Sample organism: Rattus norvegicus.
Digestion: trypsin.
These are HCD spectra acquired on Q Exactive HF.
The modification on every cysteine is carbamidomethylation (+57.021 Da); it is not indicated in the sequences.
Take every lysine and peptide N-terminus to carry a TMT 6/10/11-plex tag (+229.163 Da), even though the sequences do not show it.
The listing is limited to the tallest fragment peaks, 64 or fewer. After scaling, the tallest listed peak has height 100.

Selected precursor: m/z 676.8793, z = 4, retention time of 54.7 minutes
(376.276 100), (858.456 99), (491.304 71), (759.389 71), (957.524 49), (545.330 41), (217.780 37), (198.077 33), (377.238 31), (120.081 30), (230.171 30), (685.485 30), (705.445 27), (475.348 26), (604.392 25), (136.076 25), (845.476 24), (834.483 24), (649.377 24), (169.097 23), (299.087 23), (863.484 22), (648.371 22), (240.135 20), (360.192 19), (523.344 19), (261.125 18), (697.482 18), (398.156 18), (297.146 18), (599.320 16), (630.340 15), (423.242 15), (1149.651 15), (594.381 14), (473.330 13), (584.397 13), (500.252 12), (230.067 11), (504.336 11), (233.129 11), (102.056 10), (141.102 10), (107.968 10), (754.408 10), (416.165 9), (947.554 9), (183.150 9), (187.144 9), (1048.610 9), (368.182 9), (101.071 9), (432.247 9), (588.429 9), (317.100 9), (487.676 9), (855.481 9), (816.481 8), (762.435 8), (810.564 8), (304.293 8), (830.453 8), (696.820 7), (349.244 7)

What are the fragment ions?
{"y1": 376.276, "b5": 858.456, "y2": 491.304, "b4": 759.389, "b6": 957.524, "whole tag": 230.171, "y4": 705.445, "y3": 604.392, "Imm-Y": 136.076, "y5": 834.483, "int PA": 169.097, "int PAA": 240.135, "int PYV": 360.192, "int PY": 261.125, "int PAAPYV": 599.320, "b3": 630.340, "y8": 1149.651, "int PAAPY": 500.252, "int PY-CO": 233.129, "Imm-E": 102.056, "int PA-CO": 141.102, "y6": 947.554, "y7": 1048.610, "y5-H2O": 816.481}

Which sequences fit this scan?
WVDEVVPAAPYVTTLETLDK - 0.99